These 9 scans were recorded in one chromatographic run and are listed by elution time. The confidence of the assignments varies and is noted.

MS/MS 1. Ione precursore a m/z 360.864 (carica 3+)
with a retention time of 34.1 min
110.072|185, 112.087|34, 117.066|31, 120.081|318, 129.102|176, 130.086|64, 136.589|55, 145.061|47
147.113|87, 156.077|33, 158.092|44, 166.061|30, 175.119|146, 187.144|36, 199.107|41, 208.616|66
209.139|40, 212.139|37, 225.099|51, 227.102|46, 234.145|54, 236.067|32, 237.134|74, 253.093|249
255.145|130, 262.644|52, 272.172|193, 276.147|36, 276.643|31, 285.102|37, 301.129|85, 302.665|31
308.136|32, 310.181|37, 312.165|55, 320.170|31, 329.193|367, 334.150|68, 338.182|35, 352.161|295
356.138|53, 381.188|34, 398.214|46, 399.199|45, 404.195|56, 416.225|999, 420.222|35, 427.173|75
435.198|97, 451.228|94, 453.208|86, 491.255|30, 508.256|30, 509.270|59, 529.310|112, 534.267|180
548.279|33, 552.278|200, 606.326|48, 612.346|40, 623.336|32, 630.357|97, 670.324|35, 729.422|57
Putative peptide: VN[+0.9840]HVTLSGPR
Certainty: 0.98
Chemical formula: C46H77N15O15; Monoisotopic mass: 1079.5724 Da; Intensity explained: 69%; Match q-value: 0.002
Peak assignments: 110.072 H immonium, 112.087 R-NH3 immonium, 117.066 int SG-CO, 136.589 y_2^2+, 145.061 int SG, 158.092 y_1-NH3, 175.119 y_1, 208.616 y_4^2+, 209.139 int HV-CO, 225.099 int N[+0.9840]H-CO, 237.134 int HV, 253.093 int N[+0.9840]H, 255.145 y_2-NH3, 272.172 y_2, 276.643 b_5^2+, 312.165 y_3-NH3, 320.170 int HVT-H2O, 329.193 y_3, 334.150 b_3-H2O, 338.182 int HVT, 352.161 b_3, 398.214 y_4-H2O, 399.199 y_4-NH3, 416.225 y_4, 451.228 b_4, 453.208 int N[+0.9840]HVT, 491.255 y_9^2+, 529.310 y_5, 534.267 b_5-H2O, 552.278 b_5, 612.346 y_6-H2O, 630.357 y_6, 729.422 y_7

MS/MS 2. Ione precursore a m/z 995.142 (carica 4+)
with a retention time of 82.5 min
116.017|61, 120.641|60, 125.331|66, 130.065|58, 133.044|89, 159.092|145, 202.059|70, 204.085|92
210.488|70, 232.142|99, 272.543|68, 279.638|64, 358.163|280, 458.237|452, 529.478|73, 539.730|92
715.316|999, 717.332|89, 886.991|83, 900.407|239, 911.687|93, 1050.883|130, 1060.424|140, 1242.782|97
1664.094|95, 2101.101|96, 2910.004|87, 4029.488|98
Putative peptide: C[+57.0215]PC[+57.0215]QNGGVC[+57.0215]HHVTGEC[+57.0215]SC[+57.0215]PSGWMGTVC[+57.0215]GQPC[+57.0215]PEGR at M+2
Certainty: 0.60
Alternatives: other (0.40)
Peak assignments: 133.044 a_1, 159.092 W immonium, 232.142 y_2, 358.163 y_6^2+, 458.237 y_4, 715.316 y_6, 886.991 b_23^3+, 900.407 y_8, 1050.883 b_18^2+, 1060.424 y_9

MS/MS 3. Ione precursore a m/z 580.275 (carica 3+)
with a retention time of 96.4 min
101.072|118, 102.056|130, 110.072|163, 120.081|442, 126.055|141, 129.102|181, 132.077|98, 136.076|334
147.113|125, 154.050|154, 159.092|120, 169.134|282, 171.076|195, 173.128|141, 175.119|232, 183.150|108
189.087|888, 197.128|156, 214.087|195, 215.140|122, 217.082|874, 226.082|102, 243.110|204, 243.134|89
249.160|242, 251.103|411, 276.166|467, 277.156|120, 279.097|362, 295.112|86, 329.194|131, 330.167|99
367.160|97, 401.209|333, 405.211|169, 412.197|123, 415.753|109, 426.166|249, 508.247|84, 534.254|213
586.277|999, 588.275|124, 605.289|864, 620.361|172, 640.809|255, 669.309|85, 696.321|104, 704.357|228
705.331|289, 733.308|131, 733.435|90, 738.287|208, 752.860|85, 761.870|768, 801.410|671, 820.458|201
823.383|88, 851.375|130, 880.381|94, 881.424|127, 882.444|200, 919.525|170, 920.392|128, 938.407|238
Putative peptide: SELEEQLSPVAEETR, carrying a sodium ion in place of a proton (+21.982 Da) at an undetermined site
Certainty: 0.90
Protein: Apolipoprotein E (APOE, Q28502); Protein positions: 94-108; Organism: Macaca mulatta
Peak assignments: 101.072 Q immonium, 102.056 E immonium, 169.134 int PV-CO, 175.119 y_1, 189.087 a_2, 197.128 int PV, 215.140 int EL-CO, 217.082 b_2, 243.134 int EL, 276.166 y_2, 330.167 b_3, 401.209 y_7^2+, 405.211 y_3, 508.247 y_13^3+, 534.254 y_4, 605.289 y_5, 640.809 y_11^2+, 696.321 y_12-H2O^2+, 704.357 y_6, 705.331 y_12^2+, 738.287 b_6, 752.860 y_13-H2O^2+, 761.870 y_13^2+, 801.410 y_7, 823.383 a_7, 851.375 b_7, 920.392 b_8-H2O, 938.407 b_8

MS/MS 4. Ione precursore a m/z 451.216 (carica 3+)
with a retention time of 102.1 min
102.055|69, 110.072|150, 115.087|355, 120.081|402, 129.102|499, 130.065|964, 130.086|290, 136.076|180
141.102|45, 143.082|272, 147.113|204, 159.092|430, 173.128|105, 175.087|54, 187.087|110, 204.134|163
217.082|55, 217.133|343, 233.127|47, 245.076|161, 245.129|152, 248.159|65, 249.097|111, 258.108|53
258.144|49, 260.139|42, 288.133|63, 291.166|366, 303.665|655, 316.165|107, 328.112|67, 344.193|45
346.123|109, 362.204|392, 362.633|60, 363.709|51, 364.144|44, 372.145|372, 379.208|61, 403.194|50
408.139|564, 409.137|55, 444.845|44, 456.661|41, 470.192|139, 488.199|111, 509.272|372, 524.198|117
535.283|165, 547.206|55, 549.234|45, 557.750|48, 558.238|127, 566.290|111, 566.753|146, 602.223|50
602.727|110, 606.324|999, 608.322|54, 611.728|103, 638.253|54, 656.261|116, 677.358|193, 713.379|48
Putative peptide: AADETWAPFASGK at M+1
Certainty: 0.99
Chemical formula: C61H87N15O20; Monoisotopic mass: 1349.6252 Da; Intensity explained: 62%; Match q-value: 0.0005
Peak assignments: 102.055 E immonium, 115.087 a_2, 120.081 F immonium, 129.102 y_1-H2O, 130.086 y_1-NH3, 143.082 b_2, 147.113 y_1, 159.092 W immonium, 204.134 y_2, 217.082 int DE-CO, 217.133 int PF-CO, 245.076 int DE, 245.129 int PF, 258.108 b_3, 260.139 int TW-CO, 288.133 int TW, 291.166 y_3, 303.665 y_6^2+, 316.165 int APF, 328.112 int DET-H2O, 344.193 y_4-H2O, 346.123 int DET, 362.204 y_4, 403.194 int PFAS, 470.192 b_5-H2O, 488.199 b_5, 509.272 y_5, 606.324 y_6, 656.261 b_6-H2O, 677.358 y_7

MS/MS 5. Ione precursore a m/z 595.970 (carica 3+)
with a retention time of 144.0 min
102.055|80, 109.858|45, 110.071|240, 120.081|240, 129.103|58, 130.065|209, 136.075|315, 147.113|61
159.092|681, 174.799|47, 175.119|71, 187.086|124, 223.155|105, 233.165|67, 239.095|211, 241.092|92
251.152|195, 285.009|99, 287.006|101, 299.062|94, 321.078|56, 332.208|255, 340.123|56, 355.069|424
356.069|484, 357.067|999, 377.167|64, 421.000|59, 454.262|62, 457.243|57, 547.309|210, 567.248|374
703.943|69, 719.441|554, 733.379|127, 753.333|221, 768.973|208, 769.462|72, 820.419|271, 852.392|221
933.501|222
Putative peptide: SHDQVWVLSWGTLEK at M+1
Certainty: 0.99
Chemical formula: C82H121N21O24; Monoisotopic mass: 1783.8893 Da; Intensity explained: 35%; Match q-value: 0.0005; Protein: Follistatin-related protein 5 (FSTL5, H9FXB0); Protein positions: 552-566; Organism: Macaca mulatta
Peak assignments: 102.055 E immonium, 110.071 H immonium, 129.103 y_1-H2O, 147.113 y_1, 159.092 W immonium, 340.123 b_3, 377.167 b_6^2+, 547.309 y_5, 567.248 b_5, 733.379 y_6, 753.333 b_6, 820.419 y_7, 852.392 b_7, 933.501 y_8

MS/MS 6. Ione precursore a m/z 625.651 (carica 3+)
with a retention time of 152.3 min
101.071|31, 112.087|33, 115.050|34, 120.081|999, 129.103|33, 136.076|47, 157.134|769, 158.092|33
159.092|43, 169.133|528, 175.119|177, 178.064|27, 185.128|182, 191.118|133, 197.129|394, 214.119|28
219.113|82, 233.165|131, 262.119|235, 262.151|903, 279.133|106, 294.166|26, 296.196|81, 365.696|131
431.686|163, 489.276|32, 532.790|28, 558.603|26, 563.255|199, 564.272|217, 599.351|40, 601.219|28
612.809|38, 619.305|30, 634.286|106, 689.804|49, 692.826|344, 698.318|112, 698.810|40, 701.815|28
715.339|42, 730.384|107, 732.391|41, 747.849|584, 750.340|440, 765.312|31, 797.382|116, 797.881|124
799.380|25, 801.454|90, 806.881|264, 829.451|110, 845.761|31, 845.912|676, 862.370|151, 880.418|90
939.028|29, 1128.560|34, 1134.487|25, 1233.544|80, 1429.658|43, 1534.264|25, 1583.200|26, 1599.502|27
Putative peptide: not identified

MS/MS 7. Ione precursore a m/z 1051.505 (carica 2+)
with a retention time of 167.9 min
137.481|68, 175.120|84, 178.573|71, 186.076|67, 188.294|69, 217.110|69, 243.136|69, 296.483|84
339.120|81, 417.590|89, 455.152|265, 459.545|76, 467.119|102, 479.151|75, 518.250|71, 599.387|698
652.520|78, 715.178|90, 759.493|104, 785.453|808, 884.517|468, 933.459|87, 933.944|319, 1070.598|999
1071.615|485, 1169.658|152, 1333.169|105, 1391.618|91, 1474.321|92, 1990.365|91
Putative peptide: EGDNGC[+57.0215]GELVWVGEPLTLR at M+1
Certainty: 0.90
Chemical formula: C90H141N25O31S; Monoisotopic mass: 2099.9946 Da; Intensity explained: 59%; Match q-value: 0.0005
Peak assignments: 175.120 y_1, 243.136 int EL, 455.152 b_5-H2O, 599.387 y_5, 785.453 y_7, 884.517 y_8, 1070.598 y_9, 1169.658 y_10

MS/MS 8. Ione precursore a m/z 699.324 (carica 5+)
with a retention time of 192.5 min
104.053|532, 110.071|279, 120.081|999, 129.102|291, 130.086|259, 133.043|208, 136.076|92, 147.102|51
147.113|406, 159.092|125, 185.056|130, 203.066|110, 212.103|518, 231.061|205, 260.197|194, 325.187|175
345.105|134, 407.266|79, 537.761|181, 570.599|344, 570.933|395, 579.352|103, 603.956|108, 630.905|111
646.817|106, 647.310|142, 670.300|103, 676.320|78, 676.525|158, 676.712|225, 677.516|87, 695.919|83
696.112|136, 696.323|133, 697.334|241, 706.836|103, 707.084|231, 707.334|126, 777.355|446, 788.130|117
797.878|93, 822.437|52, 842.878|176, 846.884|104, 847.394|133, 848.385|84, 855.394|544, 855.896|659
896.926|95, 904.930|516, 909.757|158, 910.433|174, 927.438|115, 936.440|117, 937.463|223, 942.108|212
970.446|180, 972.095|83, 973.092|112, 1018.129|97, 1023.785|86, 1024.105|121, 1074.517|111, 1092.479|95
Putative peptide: DDNPNLPPLVRPEVDVMC[+57.0215]TAFHDNEATFLK with a calcium ion in place of two protons (+37.947 Da) (unlocalised)
Certainty: 0.90
Peak assignments: 104.053 M immonium, 110.071 H immonium, 120.081 F immonium, 129.102 y_1-H2O, 130.086 y_1-NH3, 133.043 C(cam) immonium, 147.113 y_1, 203.066 a_2, 212.103 int NP, 231.061 b_2, 260.197 y_2, 325.187 int PNL, 345.105 b_3, 407.266 y_3, 537.761 y_9^2+, 579.352 y_5, 646.817 y_11^2+, 676.320 y_29^5+, 676.525 y_29^5+ M+1, 695.919 parent-NH3^5+, 697.334 y_12^2+, 777.355 y_13^2+, 822.437 y_7, 842.878 y_14^2+, 846.884 b_15-NH3^2+, 855.394 b_15^2+, 855.896 b_15^2+ M+1, 904.930 b_16^2+, 909.757 y_23^3+, 937.463 y_8, 942.108 y_24^3+, 970.446 b_17^2+, 972.095 b_25^3+, 1074.517 y_9, 1092.479 b_19-NH3^2+

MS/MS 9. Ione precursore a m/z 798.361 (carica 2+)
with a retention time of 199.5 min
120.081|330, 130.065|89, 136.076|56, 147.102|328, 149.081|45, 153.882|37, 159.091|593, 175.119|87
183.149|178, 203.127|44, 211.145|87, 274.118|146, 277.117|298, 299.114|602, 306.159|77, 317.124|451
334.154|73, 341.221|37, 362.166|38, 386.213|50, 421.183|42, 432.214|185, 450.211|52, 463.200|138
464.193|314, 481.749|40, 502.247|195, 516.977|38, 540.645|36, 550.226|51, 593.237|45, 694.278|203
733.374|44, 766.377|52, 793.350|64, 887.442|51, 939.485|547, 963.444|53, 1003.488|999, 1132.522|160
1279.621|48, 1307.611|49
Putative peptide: [+43.0058]-SWFEPLVEDM[+15.9949]QR
Certainty: 0.90
Chemical formula: C70H102N18O23S; Monoisotopic mass: 1594.7086 Da; Intensity explained: 79%; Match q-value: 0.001
Peak assignments: 120.081 F immonium, 159.091 W immonium, 175.119 y_1, 183.149 int PL-CO, 211.145 int PL, 277.117 int FE, 299.114 b_2-H2O, 306.159 int WF-CO, 317.124 b_2, 334.154 int WF, 386.213 y_3-CH4SO, 450.211 y_3, 463.200 int WFE, 464.193 b_3, 502.247 y_8^2+, 593.237 b_4, 694.278 y_5, 793.350 y_6, 939.485 y_8-CH4SO, 1003.488 y_8, 1132.522 y_9

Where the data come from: The sample derives from Macaca mulatta. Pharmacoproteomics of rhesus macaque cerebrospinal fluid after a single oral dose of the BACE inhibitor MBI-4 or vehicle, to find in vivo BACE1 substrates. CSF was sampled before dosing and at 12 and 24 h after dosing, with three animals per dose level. Enzyme: trypsin. How were the spectra acquired? On Q Exactive, using HCD.